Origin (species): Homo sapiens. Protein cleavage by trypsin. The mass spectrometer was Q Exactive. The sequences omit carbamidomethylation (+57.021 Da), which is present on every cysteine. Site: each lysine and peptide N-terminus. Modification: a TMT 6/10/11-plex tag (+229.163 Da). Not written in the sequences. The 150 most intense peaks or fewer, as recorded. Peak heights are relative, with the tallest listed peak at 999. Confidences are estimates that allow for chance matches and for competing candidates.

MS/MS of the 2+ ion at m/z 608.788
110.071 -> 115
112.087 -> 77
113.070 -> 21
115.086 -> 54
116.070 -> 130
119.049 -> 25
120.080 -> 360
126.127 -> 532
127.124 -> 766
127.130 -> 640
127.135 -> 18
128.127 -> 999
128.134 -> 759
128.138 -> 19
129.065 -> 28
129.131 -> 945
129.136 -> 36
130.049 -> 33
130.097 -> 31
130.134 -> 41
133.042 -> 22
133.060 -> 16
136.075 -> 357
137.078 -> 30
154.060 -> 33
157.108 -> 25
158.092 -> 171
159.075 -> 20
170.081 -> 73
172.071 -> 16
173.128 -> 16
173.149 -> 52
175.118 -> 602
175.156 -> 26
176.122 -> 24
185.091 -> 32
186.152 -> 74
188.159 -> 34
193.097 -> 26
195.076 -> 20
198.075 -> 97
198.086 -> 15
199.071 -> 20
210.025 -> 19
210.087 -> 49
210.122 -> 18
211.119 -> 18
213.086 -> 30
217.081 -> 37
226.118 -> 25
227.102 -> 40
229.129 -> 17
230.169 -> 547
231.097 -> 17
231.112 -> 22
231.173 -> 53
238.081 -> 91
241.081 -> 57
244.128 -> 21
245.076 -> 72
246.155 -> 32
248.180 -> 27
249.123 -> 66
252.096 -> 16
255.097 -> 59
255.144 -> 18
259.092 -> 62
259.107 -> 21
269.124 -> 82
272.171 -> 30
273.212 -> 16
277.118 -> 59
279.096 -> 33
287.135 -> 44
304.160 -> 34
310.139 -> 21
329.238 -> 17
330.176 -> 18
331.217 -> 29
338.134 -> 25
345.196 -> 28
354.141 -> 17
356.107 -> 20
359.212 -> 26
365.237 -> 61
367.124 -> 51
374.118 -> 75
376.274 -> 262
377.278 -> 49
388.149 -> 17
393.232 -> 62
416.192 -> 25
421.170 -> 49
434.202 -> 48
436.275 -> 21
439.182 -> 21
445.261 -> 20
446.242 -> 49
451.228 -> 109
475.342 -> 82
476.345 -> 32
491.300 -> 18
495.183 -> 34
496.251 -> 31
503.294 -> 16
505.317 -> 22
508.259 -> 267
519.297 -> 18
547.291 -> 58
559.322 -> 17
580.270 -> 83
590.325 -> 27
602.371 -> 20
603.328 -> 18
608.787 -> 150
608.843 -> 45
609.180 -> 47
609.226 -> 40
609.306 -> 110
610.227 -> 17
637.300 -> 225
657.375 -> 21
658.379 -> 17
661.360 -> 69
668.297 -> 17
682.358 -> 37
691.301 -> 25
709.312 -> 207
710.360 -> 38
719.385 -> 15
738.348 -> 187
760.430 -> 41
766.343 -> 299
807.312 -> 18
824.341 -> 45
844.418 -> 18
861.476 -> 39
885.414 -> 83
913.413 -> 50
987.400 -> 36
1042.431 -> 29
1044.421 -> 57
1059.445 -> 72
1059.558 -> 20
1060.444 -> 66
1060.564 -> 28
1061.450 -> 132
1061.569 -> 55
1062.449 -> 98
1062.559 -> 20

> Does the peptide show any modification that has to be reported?
Yes. Present: deamidation on Q6.

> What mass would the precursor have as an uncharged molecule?
1215.561 Da, the result of (m/z minus 1.00728) times 2.

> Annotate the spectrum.
112.087 -> immonium R-NH3, 120.080 -> immonium F, 126.127 -> tag reporter, 127.124 -> tag reporter, 127.130 -> tag reporter, 127.135 -> tag reporter, 128.127 -> tag reporter, 128.134 -> tag reporter, 128.138 -> tag reporter, 129.131 -> tag reporter, 129.136 -> tag reporter, 130.134 -> tag reporter, 136.075 -> immonium Y, 137.078 -> immonium Y M+1, 157.108 -> y1-H2O, 158.092 -> y1-NH3, 175.118 -> y1, 176.122 -> y1 M+1, 217.081 -> internal-DE-CO, 230.169 -> intact tag, 231.097 -> internal-EE-CO, 231.173 -> intact tag M+1, 241.081 -> internal-EE-H2O, 245.076 -> internal-DE, 249.123 -> internal-EF-CO, 259.092 -> internal-EE, 259.107 -> internal-EF-H2O, 277.118 -> internal-EF, 287.135 -> y2-NH3, 304.160 -> y2, 356.107 -> internal-DEE-H2O, 365.237 -> a1, 374.118 -> internal-DEE, 393.232 -> b1, 434.202 -> y3-NH3, 451.228 -> y3, 508.259 -> b2, 580.270 -> y4, 608.787 -> parent 2+, 637.300 -> b3, 691.301 -> y5-H2O, 709.312 -> y5, 738.348 -> a4, 766.343 -> b4, 807.312 -> y6-NH3, 824.341 -> y6, 885.414 -> a5, 913.413 -> b5

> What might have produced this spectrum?
1. YDEEFQ[Deamidated]R (prob. 99%)